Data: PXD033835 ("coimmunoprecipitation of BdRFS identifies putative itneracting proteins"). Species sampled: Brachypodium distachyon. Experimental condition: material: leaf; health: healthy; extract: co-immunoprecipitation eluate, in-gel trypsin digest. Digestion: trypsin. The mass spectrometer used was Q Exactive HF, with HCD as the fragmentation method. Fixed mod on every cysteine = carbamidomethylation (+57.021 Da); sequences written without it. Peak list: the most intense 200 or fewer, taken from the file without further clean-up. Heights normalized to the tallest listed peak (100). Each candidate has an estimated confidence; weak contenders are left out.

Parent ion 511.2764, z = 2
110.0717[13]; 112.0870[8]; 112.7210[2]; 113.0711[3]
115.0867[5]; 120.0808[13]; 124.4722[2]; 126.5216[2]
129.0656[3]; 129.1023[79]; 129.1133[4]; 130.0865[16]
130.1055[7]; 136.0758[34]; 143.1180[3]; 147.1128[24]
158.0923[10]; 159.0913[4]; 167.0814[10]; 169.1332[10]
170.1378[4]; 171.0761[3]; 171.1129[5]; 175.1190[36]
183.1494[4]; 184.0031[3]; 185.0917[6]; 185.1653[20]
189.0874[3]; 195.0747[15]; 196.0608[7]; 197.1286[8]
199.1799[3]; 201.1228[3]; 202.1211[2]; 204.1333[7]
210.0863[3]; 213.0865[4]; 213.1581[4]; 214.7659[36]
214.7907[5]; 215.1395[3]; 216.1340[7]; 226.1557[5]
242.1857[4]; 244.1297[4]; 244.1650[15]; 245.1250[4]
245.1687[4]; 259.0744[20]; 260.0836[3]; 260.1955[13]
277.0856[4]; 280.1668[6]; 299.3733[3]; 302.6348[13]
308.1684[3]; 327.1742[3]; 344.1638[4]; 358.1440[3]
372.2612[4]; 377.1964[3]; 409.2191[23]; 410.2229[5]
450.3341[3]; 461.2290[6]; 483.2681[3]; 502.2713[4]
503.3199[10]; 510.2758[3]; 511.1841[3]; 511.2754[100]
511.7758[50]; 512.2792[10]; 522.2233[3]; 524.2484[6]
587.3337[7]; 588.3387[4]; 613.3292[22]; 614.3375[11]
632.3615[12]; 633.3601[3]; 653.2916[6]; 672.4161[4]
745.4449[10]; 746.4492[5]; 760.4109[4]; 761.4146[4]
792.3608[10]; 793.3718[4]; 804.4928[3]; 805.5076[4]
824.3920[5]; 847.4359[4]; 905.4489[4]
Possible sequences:
1. VIREDFSR | 0.99
Cleavages seen: 6 of 7; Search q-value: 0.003; Stretches of unproven order: V1-I2
Peak assignments: [(175.1190, "y1"), (409.2191, "y3"), (524.2484, "y4"), (653.2916, "y5"), (213.1581, "b2"), (613.3292, "b5"), (760.4109, "b6"), (847.4359, "b7"), (158.0923, "y1-NH3"), (245.1250, "y2-NH3"), (792.3608, "y6-NH3"), (905.4489, "y7-NH3"), (185.1653, "a2"), (502.2713, "prec-H2O++"), (511.2754, "prec++"), (112.0870, "immonium R-NH3"), (120.0808, "immonium F"), (129.1133, "immonium R"), (410.2229, "y3 M+1"), (511.7758, "prec++ M+1"), (512.2792, "prec++ M+2"), (614.3375, "b5 M+1")]